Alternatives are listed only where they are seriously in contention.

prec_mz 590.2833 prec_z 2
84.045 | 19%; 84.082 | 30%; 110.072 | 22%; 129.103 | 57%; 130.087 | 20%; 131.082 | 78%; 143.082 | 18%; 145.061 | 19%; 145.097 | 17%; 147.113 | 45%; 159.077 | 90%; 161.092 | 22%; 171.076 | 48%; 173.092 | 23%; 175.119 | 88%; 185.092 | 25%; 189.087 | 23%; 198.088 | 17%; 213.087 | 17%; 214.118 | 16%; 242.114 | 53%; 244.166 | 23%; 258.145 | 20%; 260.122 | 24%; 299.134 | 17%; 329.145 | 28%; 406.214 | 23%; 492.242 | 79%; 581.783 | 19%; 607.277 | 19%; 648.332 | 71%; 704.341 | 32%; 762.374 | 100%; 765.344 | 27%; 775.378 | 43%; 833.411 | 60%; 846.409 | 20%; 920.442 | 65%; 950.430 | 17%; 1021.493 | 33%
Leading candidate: SATSANGVTTDR
Probability: 0.99
Elemental formula: C45H78N16O21
Calculated monoisotopic mass: 1178.5527 Da
Explained intensity: 63%
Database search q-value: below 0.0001
Protein match: CFA20 domain-containing protein (QR46_1672, A0A132NW88)
Observed mass: 1178.552 Da
Assignments: 131.082 -> a2, 145.097 -> int. AT-CO, 159.077 -> b2, 161.092 -> int. TS-CO, 171.076 -> int. TS-H2O, 173.092 -> int. AT, 175.119 -> y1, 189.087 -> int. TS, 242.114 -> b3-H2O, 258.145 -> int. GVT, 260.122 -> b3, 329.145 -> b4-H2O, 492.242 -> y4, 648.332 -> y6, 762.374 -> y7, 833.411 -> y8, 920.442 -> y9, 1021.493 -> y10

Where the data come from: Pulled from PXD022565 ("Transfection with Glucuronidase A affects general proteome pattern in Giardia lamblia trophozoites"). This sample is of Giardia duodenalis assemblage B origin. Trophozoite pellets lysed in 8 M urea, reduced, alkylated, acetone precipitated, trypsin digested; 500 ng injected in triplicate on EASY-nLC 1000 C18 60 min gradient, Q Exactive HF, top-15 data-dependent acquisition. Sample details: strain: WBC6; material: trophozoites; genotype: wild type (untransfected); medium: modified TYI-S-33. enzyme=trypsin. The instrument was Q Exactive HF, and the fragmentation method was HCD.